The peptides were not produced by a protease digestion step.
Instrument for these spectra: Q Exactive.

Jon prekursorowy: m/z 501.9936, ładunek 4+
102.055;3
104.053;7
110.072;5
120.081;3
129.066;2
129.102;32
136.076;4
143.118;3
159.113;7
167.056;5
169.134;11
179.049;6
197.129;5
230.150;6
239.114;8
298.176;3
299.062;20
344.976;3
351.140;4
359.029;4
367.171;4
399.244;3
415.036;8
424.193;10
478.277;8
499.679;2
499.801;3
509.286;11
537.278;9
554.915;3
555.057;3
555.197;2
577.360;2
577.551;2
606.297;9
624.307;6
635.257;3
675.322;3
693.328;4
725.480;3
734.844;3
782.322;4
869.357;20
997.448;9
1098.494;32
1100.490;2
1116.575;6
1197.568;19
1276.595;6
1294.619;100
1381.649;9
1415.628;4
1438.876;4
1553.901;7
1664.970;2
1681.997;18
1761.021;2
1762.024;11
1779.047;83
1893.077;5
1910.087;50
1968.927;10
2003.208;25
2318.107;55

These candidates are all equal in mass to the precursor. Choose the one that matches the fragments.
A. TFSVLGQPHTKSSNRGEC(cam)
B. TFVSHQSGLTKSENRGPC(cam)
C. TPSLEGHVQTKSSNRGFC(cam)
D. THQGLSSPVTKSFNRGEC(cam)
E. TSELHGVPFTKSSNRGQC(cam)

Choice D (THQGLSSPVTKSFNRGEC(cam)).

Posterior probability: 0.99
Fragment annotation: 102.055 = immonium E, 110.072 = immonium H, 120.081 = immonium F, 179.049 = y1, 239.114 = b2, 298.176 = internal PVT, 367.171 = b3, 424.193 = b4, 537.278 = b5, 606.297 = b6-H2O, 624.307 = b6, 635.257 = y5, 693.328 = b7-H2O, 734.844 = y13++, 782.322 = y6, 869.357 = y7, 997.448 = y8, 1098.494 = y9, 1197.568 = y10, 1276.595 = y11-H2O, 1294.619 = y11, 1381.649 = y12